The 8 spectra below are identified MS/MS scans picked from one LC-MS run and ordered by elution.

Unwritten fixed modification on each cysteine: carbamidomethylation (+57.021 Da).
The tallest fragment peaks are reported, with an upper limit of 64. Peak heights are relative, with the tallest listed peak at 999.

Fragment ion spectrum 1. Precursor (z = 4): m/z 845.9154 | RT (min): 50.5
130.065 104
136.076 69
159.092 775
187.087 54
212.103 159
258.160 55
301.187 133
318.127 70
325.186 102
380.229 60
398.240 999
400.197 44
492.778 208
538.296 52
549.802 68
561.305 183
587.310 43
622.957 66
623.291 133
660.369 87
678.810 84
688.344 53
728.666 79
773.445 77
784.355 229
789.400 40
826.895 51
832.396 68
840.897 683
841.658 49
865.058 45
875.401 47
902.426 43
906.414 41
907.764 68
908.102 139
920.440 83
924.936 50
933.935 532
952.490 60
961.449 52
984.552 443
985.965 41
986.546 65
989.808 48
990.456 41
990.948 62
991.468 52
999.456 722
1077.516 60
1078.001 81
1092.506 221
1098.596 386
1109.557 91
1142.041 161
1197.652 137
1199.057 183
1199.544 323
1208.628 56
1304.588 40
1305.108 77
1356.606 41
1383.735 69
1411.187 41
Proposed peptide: KPNPDKDGPDYEPNLWMWVNPNIVYPPGK
Certainty: 0.90
Monoisotopic mass: 3379.6336 Da
Precursor error: -0.3 ppm
Residues whose order the peaks leave open: K1-E12, P13-N14, P21-N22, P27-K29
Interpreted peaks: 136.076 [immonium Y]; 159.092 [immonium W]; 212.103 [int(PN)]; 301.187 [y3]; 318.127 [int(WM)]; 325.186 [int(PNL)]; 380.229 [y4-H2O]; 398.240 [y4]; 400.197 [int(WVN)]; 492.778 [y9²⁺]; 549.802 [y10²⁺]; 561.305 [y5]; 622.957 [b16³⁺]; 623.291 [b16³⁺ iso1]; 660.369 [y6]; 678.810 [b12²⁺]; 728.666 [b18³⁺]; 773.445 [y7]; 784.355 [b14²⁺]; 832.396 [b15-NH3²⁺]; 840.897 [b15²⁺]; 841.658 [parent-NH3⁴⁺]; 907.764 [b23³⁺]; 908.102 [b23³⁺ iso1]; 924.936 [b16-H2O²⁺]; 933.935 [b16²⁺]; 984.552 [y9]; 990.456 [b17-H2O²⁺]; 990.948 [b17-NH3²⁺]; 999.456 [b17²⁺]; 1092.506 [b18²⁺]; 1098.596 [y10]; 1142.041 [b19²⁺]; 1197.652 [y11]; 1199.057 [b20²⁺]; 1304.588 [b22²⁺]; 1356.606 [b12]; 1383.735 [y12]

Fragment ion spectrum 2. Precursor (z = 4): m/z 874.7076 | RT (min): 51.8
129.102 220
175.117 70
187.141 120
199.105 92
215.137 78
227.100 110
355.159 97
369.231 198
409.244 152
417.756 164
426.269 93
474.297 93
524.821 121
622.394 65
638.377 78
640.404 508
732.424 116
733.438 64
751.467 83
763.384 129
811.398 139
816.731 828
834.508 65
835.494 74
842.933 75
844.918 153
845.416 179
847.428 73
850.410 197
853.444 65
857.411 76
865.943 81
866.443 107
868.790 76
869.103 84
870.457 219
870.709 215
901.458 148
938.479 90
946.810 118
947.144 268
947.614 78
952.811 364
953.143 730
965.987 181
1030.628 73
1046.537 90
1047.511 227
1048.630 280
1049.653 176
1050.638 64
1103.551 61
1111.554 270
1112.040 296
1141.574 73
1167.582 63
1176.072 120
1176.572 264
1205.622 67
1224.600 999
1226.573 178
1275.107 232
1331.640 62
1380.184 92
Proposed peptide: TLKPTVPPLTPEQYELYMYREVDTLELTR
Certainty: 0.99
Monoisotopic mass: 3494.8007 Da
Precursor error: +0.2 ppm
Residues whose order the peaks leave open: T1-L2, K3-V6, M18-D23, T24-T28
Interpreted peaks: 175.117 [y1]; 187.141 [a2]; 199.105 [int(PT)]; 215.137 [b2]; 227.100 [int(PE)]; 355.159 [int(PEQ)]; 369.231 [b7²⁺]; 409.244 [b8-NH3²⁺]; 417.756 [b8²⁺]; 426.269 [int(KPTV)]; 474.297 [b9²⁺]; 524.821 [b10²⁺]; 622.394 [b6-H2O]; 640.404 [b6]; 732.424 [y6]; 763.384 [y12²⁺]; 816.731 [y19³⁺]; 834.508 [b8]; 844.918 [y13²⁺]; 845.416 [y13²⁺ iso1]; 850.410 [y20³⁺]; 870.457 [parent-NH3⁴⁺]; 870.709 [parent-NH3⁴⁺ iso1]; 901.458 [y14²⁺]; 952.811 [y23³⁺]; 953.143 [y23³⁺ iso1]; 965.987 [y15²⁺]; 1030.628 [b10-H2O]; 1047.511 [y16²⁺]; 1048.630 [b10]; 1111.554 [y17²⁺]; 1176.072 [y18²⁺]; 1176.572 [y18²⁺ iso1]; 1224.600 [y19²⁺]; 1275.107 [y20²⁺]; 1331.640 [y21²⁺]; 1380.184 [y22²⁺]

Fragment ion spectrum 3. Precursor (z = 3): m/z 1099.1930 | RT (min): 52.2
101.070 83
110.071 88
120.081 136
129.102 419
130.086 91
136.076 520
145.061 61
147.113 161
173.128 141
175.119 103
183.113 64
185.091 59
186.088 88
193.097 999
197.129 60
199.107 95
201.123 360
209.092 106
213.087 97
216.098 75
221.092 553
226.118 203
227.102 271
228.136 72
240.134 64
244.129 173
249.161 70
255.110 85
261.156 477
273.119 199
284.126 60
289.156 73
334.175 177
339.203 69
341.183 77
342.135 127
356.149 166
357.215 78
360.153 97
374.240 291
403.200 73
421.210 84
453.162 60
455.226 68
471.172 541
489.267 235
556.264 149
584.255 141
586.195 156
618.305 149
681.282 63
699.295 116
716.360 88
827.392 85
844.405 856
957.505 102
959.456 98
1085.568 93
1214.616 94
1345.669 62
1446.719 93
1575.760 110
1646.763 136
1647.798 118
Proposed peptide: GYLSGQSLAETMEQIQRETTIDPEEDLNK
Certainty: 0.90
Monoisotopic mass: 3294.5562 Da
Precursor error: +0.3 ppm
Residues whose order the peaks leave open: G1-Y2, G5-D22, P23-E24
Interpreted peaks: 101.070 [immonium Q]; 129.102 [y1-H2O]; 130.086 [y1-NH3]; 136.076 [immonium Y]; 145.061 [int(SG)]; 147.113 [y1]; 173.128 [int(LS-CO)]; 183.113 [int(LS-H2O)]; 185.091 [int(DP-CO)]; 186.088 [int(GQ)]; 193.097 [a2]; 199.107 [int(PE-CO)]; 201.123 [int(LS)]; 209.092 [int(PE-H2O)]; 213.087 [int(DP)]; 216.098 [int(QS)]; 221.092 [b2]; 227.102 [int(PE)]; 228.136 [int(LN)]; 244.129 [y2-NH3]; 255.110 [int(SGQ-H2O)]; 261.156 [y2]; 273.119 [int(SGQ)]; 334.175 [b3]; 357.215 [y3-NH3]; 360.153 [int(SGQS)]; 374.240 [y3]; 403.200 [b4-H2O]; 421.210 [b4]; 471.172 [int(DPEE)]; 489.267 [y4]; 584.255 [int(PEEDL)]; 618.305 [y5]; 844.405 [y7]

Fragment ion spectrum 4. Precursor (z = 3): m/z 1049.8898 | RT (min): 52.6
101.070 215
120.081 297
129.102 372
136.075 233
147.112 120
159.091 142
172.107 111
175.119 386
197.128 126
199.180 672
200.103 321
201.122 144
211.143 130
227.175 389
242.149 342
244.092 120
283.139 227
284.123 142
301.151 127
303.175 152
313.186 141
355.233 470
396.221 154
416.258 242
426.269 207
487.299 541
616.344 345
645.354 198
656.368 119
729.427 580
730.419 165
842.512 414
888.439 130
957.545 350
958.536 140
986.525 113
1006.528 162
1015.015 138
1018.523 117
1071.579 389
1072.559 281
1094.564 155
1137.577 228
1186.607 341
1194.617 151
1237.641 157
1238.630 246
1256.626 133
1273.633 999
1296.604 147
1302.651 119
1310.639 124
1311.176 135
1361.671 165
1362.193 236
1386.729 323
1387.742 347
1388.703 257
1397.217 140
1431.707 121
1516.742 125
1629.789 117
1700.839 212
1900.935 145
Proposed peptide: IIQATFSISGTKSLANEISDNDILEALQR
Certainty: 0.99
Monoisotopic mass: 3146.6459 Da
Precursor error: +0.5 ppm
Residues whose order the peaks leave open: S7-I8, S9-T11, S13-L14, N16-E17
Interpreted peaks: 101.070 [immonium Q]; 120.081 [immonium F]; 172.107 [int(QA-CO)]; 175.119 [y1]; 199.180 [a2]; 200.103 [int(QA)]; 201.122 [int(SI)]; 227.175 [b2]; 242.149 [int(IQ)]; 244.092 [int(NE)]; 283.139 [int(QAT-H2O)]; 301.151 [int(QAT)]; 303.175 [y2]; 313.186 [int(IQA)]; 355.233 [b3]; 416.258 [y3]; 426.269 [b4]; 487.299 [y4]; 616.344 [y5]; 656.368 [b6-H2O]; 729.427 [y6]; 842.512 [y7]; 957.545 [y8]; 1006.528 [y18-NH3²⁺]; 1015.015 [y18²⁺]; 1071.579 [y9]; 1137.577 [y21²⁺]; 1186.607 [y10]; 1237.641 [y23²⁺]; 1256.626 [y11-NH3]; 1273.633 [y11]; 1302.651 [y24-NH3²⁺]; 1311.176 [y24²⁺]; 1361.671 [y25²⁺]; 1386.729 [y12]; 1387.742 [y12 iso1]; 1388.703 [y26-NH3²⁺]; 1397.217 [y26²⁺]; 1629.789 [y14]; 1700.839 [y15]; 1900.935 [y17]

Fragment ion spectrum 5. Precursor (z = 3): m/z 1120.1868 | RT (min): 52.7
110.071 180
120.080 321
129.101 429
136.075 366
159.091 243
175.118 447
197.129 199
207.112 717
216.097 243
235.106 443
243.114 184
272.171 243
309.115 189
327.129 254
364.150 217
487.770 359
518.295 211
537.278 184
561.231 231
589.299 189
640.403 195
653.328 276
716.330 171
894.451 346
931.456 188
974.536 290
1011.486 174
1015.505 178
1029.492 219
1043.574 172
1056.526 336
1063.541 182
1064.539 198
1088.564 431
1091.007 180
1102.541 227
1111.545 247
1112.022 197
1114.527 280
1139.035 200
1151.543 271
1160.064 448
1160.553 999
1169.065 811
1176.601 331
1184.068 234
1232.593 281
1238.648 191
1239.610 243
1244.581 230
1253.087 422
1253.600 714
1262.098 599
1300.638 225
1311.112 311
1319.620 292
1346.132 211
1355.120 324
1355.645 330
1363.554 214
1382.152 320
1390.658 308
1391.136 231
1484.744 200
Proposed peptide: SFENTAADWPEMQTLAGAFDSDRWGFRPR
Certainty: 0.90
Monoisotopic mass: 3357.5262 Da
Precursor error: +3.7 ppm
Residues whose order the peaks leave open: S1-F2, N4-T5, P10-D20, S21-D22, R23-R27
Interpreted peaks: 120.080 [immonium F]; 159.091 [immonium W]; 175.118 [y1]; 207.112 [a2]; 216.097 [int(NT)]; 235.106 [b2]; 272.171 [y2]; 364.150 [b3]; 487.770 [y7²⁺]; 561.231 [b5-H2O]; 974.536 [y7]; 1111.545 [y19-H2O²⁺]; 1112.022 [y19-NH3²⁺]; 1114.527 [parent-NH3³⁺]; 1160.064 [y20-H2O²⁺]; 1160.553 [y20-NH3²⁺]; 1169.065 [y20²⁺]; 1176.601 [y9]; 1253.087 [y21-H2O²⁺]; 1253.600 [y21-NH3²⁺]; 1262.098 [y21²⁺]; 1311.112 [y22-NH3²⁺]; 1319.620 [y22²⁺]; 1346.132 [y23-H2O²⁺]; 1355.120 [y23²⁺]; 1382.152 [y24-NH3²⁺]; 1390.658 [y24²⁺]

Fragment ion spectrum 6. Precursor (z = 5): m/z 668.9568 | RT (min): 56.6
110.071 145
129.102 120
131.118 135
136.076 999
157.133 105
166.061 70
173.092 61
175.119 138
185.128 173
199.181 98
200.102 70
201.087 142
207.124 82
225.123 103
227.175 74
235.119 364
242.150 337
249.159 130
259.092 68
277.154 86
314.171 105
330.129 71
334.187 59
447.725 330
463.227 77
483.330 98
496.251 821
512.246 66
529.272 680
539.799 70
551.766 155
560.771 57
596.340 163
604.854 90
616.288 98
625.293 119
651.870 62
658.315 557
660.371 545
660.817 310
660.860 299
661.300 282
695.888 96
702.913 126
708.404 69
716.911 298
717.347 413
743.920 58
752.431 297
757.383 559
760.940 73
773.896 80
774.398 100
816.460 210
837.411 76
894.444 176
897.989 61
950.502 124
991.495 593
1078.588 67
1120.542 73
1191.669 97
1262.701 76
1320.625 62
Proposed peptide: LQKISLEHLEQLAQYLLAEEPHVEPAGER
Certainty: 0.98
Monoisotopic mass: 3339.7463 Da
Precursor error: +0.4 ppm
Residues whose order the peaks leave open: L1-Q2, K3-I4, S5-E10, P25-E28
Interpreted peaks: 110.071 [immonium H]; 136.076 [immonium Y]; 157.133 [int(LA-CO)]; 173.092 [int(AE-CO)]; 175.119 [y1]; 185.128 [int(LA)]; 199.181 [int(LL-CO)]; 200.102 [int(AQ)]; 201.087 [int(AE)]; 207.124 [int(PH-CO)]; 225.123 [b2-NH3]; 227.175 [int(LL)]; 235.119 [int(PH)]; 242.150 [b2]; 249.159 [int(YL-CO)]; 259.092 [int(EE)]; 277.154 [int(YL)]; 314.171 [int(LAE)]; 330.129 [int(AEE)]; 334.187 [int(PHV)]; 447.725 [y8²⁺]; 463.227 [int(EPHV)]; 483.330 [b4]; 496.251 [y9²⁺]; 512.246 [y5-NH3]; 529.272 [y5]; 551.766 [y10-H2O²⁺]; 560.771 [y10²⁺]; 596.340 [b10²⁺]; 616.288 [y11-H2O²⁺]; 625.293 [y11²⁺]; 658.315 [y6]; 660.371 [b11²⁺]; 660.817 [y12²⁺]; 708.404 [b12-NH3²⁺]; 716.911 [b12²⁺]; 743.920 [b13-NH3²⁺]; 752.431 [b13²⁺]; 757.383 [y7]; 773.896 [y14²⁺]; 774.398 [y14²⁺ iso1]; 816.460 [b14²⁺]; 894.444 [y8]; 897.989 [b15²⁺]; 991.495 [y9]; 1120.542 [y10]; 1191.669 [b10]; 1320.625 [y12]

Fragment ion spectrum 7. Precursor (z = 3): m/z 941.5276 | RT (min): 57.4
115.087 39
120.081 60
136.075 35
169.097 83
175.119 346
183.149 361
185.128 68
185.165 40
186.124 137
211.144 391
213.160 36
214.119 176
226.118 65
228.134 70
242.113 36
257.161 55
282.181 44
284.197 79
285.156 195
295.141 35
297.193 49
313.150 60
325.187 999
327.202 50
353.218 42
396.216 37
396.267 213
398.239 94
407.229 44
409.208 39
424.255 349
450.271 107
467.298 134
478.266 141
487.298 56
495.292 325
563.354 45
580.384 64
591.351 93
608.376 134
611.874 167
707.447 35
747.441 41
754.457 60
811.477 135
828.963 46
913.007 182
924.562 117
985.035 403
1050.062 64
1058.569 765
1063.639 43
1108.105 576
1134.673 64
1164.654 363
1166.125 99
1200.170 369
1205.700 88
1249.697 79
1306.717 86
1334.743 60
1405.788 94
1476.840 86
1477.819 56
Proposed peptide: PLNVALVFSGPAYAAEAARLGPAVAAAVR
Certainty: 0.99
Monoisotopic mass: 2821.5603 Da
Precursor error: +0.2 ppm
Residues whose order the peaks leave open: P1-L2, S9-G10, P11-A12, Y13-E16, A17-R19, P22-V24, A25-V28
Interpreted peaks: 120.081 [immonium F]; 136.075 [immonium Y]; 169.097 [int(PA)]; 175.119 [y1]; 183.149 [a2]; 185.128 [int(AL)]; 185.165 [int(LV-CO)]; 186.124 [int(NV-CO)]; 211.144 [b2]; 213.160 [int(LV)]; 214.119 [int(NV)]; 226.118 [int(GPA)]; 228.134 [int(LN)]; 242.113 [int(SGP)]; 257.161 [y2-NH3]; 284.197 [int(VAL)]; 285.156 [int(NVA)]; 297.193 [a3]; 313.150 [int(SGPA)]; 325.187 [b3]; 327.202 [int(LNV)]; 398.239 [int(LNVA)]; 407.229 [b4-NH3]; 424.255 [b4]; 467.298 [a5]; 478.266 [b5-NH3]; 487.298 [y5]; 495.292 [b5]; 580.384 [a6]; 591.351 [b6-NH3]; 608.376 [b6]; 611.874 [y13²⁺]; 707.447 [b7]; 754.457 [y8]; 811.477 [y9]; 828.963 [y17²⁺]; 913.007 [y19²⁺]; 924.562 [y10]; 985.035 [y21²⁺]; 1050.062 [y22-NH3²⁺]; 1058.569 [y22²⁺]; 1063.639 [y11-NH3]; 1108.105 [y23²⁺]; 1134.673 [y12-NH3]; 1164.654 [y24²⁺]; 1200.170 [y25²⁺]; 1249.697 [y26²⁺]; 1306.717 [y27²⁺]; 1334.743 [y14-NH3]; 1405.788 [y15-NH3]; 1476.840 [y16-NH3]

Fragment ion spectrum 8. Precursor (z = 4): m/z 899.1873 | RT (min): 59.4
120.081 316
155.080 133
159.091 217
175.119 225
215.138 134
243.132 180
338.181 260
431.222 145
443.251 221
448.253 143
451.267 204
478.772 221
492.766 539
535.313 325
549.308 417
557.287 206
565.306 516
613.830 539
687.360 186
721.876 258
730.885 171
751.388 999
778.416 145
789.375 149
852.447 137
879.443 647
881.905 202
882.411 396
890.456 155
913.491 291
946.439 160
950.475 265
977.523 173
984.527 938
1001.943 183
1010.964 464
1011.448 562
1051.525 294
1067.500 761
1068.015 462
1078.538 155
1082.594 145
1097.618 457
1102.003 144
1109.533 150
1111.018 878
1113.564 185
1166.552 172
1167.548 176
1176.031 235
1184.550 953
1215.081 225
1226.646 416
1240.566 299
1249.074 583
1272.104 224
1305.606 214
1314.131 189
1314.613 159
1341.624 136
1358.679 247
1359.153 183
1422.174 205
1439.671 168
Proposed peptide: GPLQFRDVAIEFSLEEWHCLDTAQWNLYR
Certainty: 0.99
Monoisotopic mass: 3592.7198 Da
Precursor error: +0.1 ppm
Residues whose order the peaks leave open: G1-P2, Q4-V8, W17-H18, C19-L20
Interpreted peaks: 120.081 [immonium F]; 155.080 [b2]; 159.091 [immonium W]; 175.119 [y1]; 215.138 [int(IE-CO)]; 243.132 [int(IE)]; 338.181 [y2]; 451.267 [y3]; 492.766 [b9²⁺]; 549.308 [b10²⁺]; 565.306 [y4]; 613.830 [b11²⁺]; 687.360 [b12²⁺]; 721.876 [b13-H2O²⁺]; 730.885 [b13²⁺]; 751.388 [y5]; 778.416 [b14-H2O²⁺]; 879.443 [y6]; 881.905 [y13²⁺]; 882.411 [y13²⁺ iso1]; 913.491 [b8]; 946.439 [y14²⁺]; 950.475 [y7]; 984.527 [b9]; 1001.943 [y15-H2O²⁺]; 1010.964 [y15²⁺]; 1051.525 [y8]; 1067.500 [y16²⁺]; 1097.618 [b10]; 1102.003 [y17-H2O²⁺]; 1109.533 [y26³⁺]; 1111.018 [y17²⁺]; 1166.552 [y9]; 1167.548 [y9 iso1]; 1176.031 [y18-NH3²⁺]; 1184.550 [y18²⁺]; 1226.646 [b11]; 1240.566 [y19-NH3²⁺]; 1249.074 [y19²⁺]; 1272.104 [b21²⁺]; 1305.606 [y20²⁺]; 1314.131 [b22-NH3²⁺]; 1422.174 [b24²⁺]; 1439.671 [y11]

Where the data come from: Sample conditions: run type: standard. The fragments were produced by HCD. Sample: chemically synthesised peptides.